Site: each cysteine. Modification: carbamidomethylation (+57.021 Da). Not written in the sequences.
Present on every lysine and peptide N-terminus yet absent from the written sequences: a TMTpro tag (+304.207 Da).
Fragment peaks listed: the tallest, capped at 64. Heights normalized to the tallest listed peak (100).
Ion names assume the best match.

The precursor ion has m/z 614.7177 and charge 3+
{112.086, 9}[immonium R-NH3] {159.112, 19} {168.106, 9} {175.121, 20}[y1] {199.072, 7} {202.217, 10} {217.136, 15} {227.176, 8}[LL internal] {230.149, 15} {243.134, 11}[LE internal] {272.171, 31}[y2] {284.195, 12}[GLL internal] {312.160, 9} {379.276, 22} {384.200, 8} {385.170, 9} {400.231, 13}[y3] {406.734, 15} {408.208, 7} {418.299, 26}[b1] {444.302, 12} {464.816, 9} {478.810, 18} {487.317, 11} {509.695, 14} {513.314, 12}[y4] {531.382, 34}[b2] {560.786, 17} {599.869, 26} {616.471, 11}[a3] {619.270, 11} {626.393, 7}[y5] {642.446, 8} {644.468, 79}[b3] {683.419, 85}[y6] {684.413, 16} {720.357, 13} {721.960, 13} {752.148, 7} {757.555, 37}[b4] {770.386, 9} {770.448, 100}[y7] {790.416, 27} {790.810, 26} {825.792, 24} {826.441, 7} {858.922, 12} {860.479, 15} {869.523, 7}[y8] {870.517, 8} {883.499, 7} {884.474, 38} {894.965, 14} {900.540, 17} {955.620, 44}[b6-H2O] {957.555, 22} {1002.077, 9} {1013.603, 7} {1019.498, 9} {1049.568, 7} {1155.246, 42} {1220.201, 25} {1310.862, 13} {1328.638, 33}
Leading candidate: LLLLESVSGLLQPR
How sure: confident
Lower-ranked matches: none close
PTMs: only the fixed ones; Elemental formula: C78[13C]7H149N19[15N]2O23; Calculated mass: 1841.1311 Da; Bond coverage: 12 of 13; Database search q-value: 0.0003; Source protein: Proline-, glutamic acid- and leucine-rich protein 1 (PELP1, Q8IZL8); Residues: 35-48; Taxon: Homo sapiens

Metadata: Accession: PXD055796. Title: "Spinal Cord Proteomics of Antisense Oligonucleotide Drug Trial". The sample under study is from Homo sapiens. Sample conditions: run type: fraction series; material: spinal cord tissue; extract: high-pH reversed-phase peptide fraction; fraction: 62. Protease: trypsin. Instrument and fragmentation method: Orbitrap Astral, HCD.